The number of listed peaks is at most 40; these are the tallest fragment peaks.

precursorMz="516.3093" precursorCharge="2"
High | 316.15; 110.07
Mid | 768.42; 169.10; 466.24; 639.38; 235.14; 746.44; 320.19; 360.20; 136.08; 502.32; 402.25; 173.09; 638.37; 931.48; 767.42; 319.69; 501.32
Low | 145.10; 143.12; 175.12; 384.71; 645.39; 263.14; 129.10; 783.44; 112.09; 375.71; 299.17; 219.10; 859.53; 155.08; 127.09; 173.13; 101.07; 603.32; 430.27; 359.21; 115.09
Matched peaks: 129.10 (y1-H2O), 145.10 (a2), 155.08 (b2-H2O), 173.09 (b2), 316.15 (y3-NH3), 430.27 (y8++), 645.39 (y6), 746.44 (y7), 859.53 (y8)
Proposed sequence: TALTAIKEGK
Confidence in the match: probable, 90%
Molecular formula: C45H82N12O15 | Calculated mass: 1030.6023 Da | Mass error: +1.7 ppm | Measured neutral mass: 1030.604 Da
Probable co-eluting peptide: VYEHVLNR, 2+, precursor 515.28. Ions: 175.12 (y1), 263.14 (b2), 402.25 (y3), 501.32 (y4), 638.37 (y5), 767.42 (y6)

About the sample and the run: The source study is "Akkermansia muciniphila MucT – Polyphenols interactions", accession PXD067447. Species sampled: Akkermansia muciniphila ATCC BAA-835. Sample details: strain: MucT (ATCC BAA-835); material: cells; medium: basal medium; treatment: vehicle control; time: 12 h. Enzymatic digestion was performed using trypsin. Instrument and fragmentation method: Orbitrap Exploris 480, HCD.